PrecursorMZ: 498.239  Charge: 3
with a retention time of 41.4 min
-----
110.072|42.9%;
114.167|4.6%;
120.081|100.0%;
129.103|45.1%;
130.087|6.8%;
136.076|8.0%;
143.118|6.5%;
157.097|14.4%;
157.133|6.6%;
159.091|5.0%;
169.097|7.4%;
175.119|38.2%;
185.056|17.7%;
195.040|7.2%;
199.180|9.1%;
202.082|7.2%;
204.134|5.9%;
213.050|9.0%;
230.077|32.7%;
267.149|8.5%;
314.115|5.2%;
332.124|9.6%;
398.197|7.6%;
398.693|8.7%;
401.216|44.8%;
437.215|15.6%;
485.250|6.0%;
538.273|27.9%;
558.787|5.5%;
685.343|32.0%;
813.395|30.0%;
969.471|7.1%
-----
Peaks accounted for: y1 (175.12), y3 (401.22), y4 (538.27), y5 (685.34), y6 (813.40), y8²⁺ (485.25), y9²⁺ (558.79), b2 (230.08), y6-H2O²⁺ (398.20), y6-NH3²⁺ (398.69), b2-NH3 (213.05), a2 (202.08), internal GV-CO (129.10), internal GV (157.10), H immonium (110.07), F immonium (120.08)
Hits:
  DNFFGVQFHPER (confidence 99%)
PTMs: none
Chemical formula: C69H93N19O19
Theoretical neutral mass: 1491.6895 Da
Explained intensity: 78%
Bonds covered: 8 of 11
Observed mass: 1491.695 Da

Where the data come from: Protein digestion was performed with trypsin. Instrument: Q Exactive HF; fragmentation: HCD.